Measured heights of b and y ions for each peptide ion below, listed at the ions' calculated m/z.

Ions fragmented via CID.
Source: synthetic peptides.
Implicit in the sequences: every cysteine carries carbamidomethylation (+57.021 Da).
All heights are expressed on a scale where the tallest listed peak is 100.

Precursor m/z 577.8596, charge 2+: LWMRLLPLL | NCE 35
[245.186,33] (y2)
[294.160,1] (b4^2+)
[300.171,13] (b2)
[342.239,65] (y3)
[407.244,3] (b6^2+)
[428.278,5] (y7^2+)
[431.211,10] (b3)
[455.323,29] (y4)
[512.312,99] (b8^2+)
[521.318,35] (y8^2+)
[568.407,32] (y5)
[587.312,2] (b4)
[700.396,5] (b5)
[724.508,2] (y6)
[813.480,100] (b6)
[855.548,6] (y7)
[910.533,12] (b7)
[1023.617,10] (b8)
[1041.628,4] (y8)

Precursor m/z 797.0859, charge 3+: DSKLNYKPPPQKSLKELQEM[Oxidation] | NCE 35
[295.096,8] (y2)
[331.161,8] (b3)
[361.179,1] (b6^2+)
[397.192,2] (y6^2+)
[423.154,4] (y3)
[425.227,2] (b7^2+)
[444.245,17] (b4)
[497.250,3] (y8^2+)
[522.280,5] (b9^2+)
[536.238,7] (y4)
[558.288,8] (b5)
[561.297,6] (y9^2+)
[625.326,7] (y10^2+)
[634.835,11] (b11^2+)
[665.281,24] (y5)
[698.883,35] (b12^2+)
[721.352,42] (b6)
[722.379,87] (y12^2+)
[742.399,70] (b13^2+)
[770.906,100] (y13^2+)
[798.941,1] (b14^2+)
[849.446,30] (b7)
[862.988,17] (b15^2+)
[906.460,15] (y7)
[916.485,39] (y15^2+)
[927.510,13] (b16^2+)
[946.499,6] (b8)
[973.506,96] (y16^2+)
[984.052,30] (b17^2+)
[993.492,27] (y8)
[1030.048,90] (y17^2+)
[1043.552,5] (b9)
[1048.081,28] (b18^2+)
[1094.096,5] (y18^2+)
[1112.602,40] (b19^2+)
[1121.587,12] (y9)
[1137.612,1] (y19^2+)
[1140.605,4] (b10)
[1249.646,1] (y10)
[1268.663,2] (b11)
[1346.698,5] (y11)
[1396.758,1] (b12)
[1443.751,1] (y12)
[1540.804,10] (y13)
[1854.012,1] (b16)

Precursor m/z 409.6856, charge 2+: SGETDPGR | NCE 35
[145.061,19] (b2)
[175.119,4] (y1)
[222.614,1] (y4^2+)
[232.140,5] (y2)
[273.138,1] (y5^2+)
[274.103,40] (b3)
[329.193,100] (y3)
[337.659,19] (y6^2+)
[366.170,6] (y7^2+)
[375.151,26] (b4)
[444.220,43] (y4)
[490.178,48] (b5)
[545.268,100] (y5)
[587.231,1] (b6)
[644.252,1] (b7)
[674.310,14] (y6)
[731.332,3] (y7)

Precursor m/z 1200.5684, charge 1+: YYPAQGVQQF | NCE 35
[422.203,1] (y3)
[424.187,1] (b3)
[495.224,1] (b4)
[521.272,1] (y4)
[578.293,2] (y5)
[623.282,3] (b5)
[680.304,2] (b6)
[706.352,7] (y6)
[777.389,1] (y7)
[779.372,11] (b7)
[874.442,100] (y8)
[907.431,8] (b8)
[1035.489,17] (b9)
[1037.505,1] (y9)

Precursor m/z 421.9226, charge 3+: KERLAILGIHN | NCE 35
[129.576,1] (b2^2+)
[133.061,16] (y1)
[192.106,1] (y3^2+)
[220.616,2] (y4^2+)
[258.145,1] (b2)
[264.169,1] (b4^2+)
[270.120,23] (y2)
[277.158,25] (y5^2+)
[299.687,6] (b5^2+)
[333.700,30] (y6^2+)
[356.229,43] (b6^2+)
[369.219,1] (y7^2+)
[383.204,9] (y3)
[412.771,51] (b7^2+)
[414.246,2] (b3)
[440.225,91] (y4)
[441.282,22] (b8^2+)
[497.824,50] (b9^2+)
[503.811,13] (y9^2+)
[527.330,2] (b4)
[553.309,72] (y5)
[566.353,100] (b10^2+)
[568.333,62] (y10^2+)
[598.367,6] (b5)
[666.393,8] (y6)
[711.451,14] (b6)
[737.430,2] (y7)
[824.535,1] (b7)
[850.515,1] (y8)
[881.557,3] (b8)
[994.641,2] (b9)

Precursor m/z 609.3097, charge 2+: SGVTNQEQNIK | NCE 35
[244.129,16] (b3)
[260.197,14] (y2)
[316.174,1] (y5^2+)
[345.177,24] (b4)
[374.240,39] (y3)
[380.203,1] (y6^2+)
[437.225,5] (y7^2+)
[459.220,12] (b5)
[487.749,100] (y8^2+)
[502.298,45] (y4)
[537.283,39] (y9^2+)
[565.794,7] (y10^2+)
[587.278,26] (b6)
[631.341,87] (y5)
[716.321,15] (b7)
[759.400,58] (y6)
[844.380,17] (b8)
[873.442,89] (y7)
[958.422,16] (b9)
[974.490,93] (y8)
[1071.506,47] (b10)
[1073.559,3] (y9)
[1130.580,1] (y10)

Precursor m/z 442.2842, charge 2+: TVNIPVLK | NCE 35
[147.113,1] (y1)
[201.123,30] (b2)
[260.197,1] (y2)
[285.205,1] (y5^2+)
[315.166,4] (b3)
[342.226,1] (y6^2+)
[359.265,1] (y3)
[391.760,2] (y7^2+)
[428.250,5] (b4)
[456.318,9] (y4)
[525.303,1] (b5)
[569.402,6] (y5)
[624.372,1] (b6)
[683.445,100] (y6)
[737.456,3] (b7)
[782.513,1] (y7)

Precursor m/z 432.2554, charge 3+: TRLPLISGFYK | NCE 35
[147.113,1] (y1)
[186.124,1] (b3^2+)
[229.126,1] (y3^2+)
[234.650,12] (b4^2+)
[257.637,1] (y4^2+)
[258.156,1] (b2)
[291.192,14] (b5^2+)
[301.153,43] (y5^2+)
[310.176,5] (y2)
[347.734,65] (b6^2+)
[357.695,27] (y6^2+)
[371.240,10] (b3)
[391.250,27] (b7^2+)
[414.237,5] (y7^2+)
[419.761,6] (b8^2+)
[457.245,6] (y3)
[462.763,1] (y8^2+)
[468.293,1] (b4)
[493.295,2] (b9^2+)
[514.266,28] (y4)
[519.305,2] (y9^2+)
[574.827,3] (b10^2+)
[581.377,65] (b5)
[597.356,1] (y10^2+)
[601.298,100] (y5)
[694.461,22] (b6)
[714.382,19] (y6)
[781.493,1] (b7)
[827.466,1] (y7)
[838.515,1] (b8)
[985.583,1] (b9)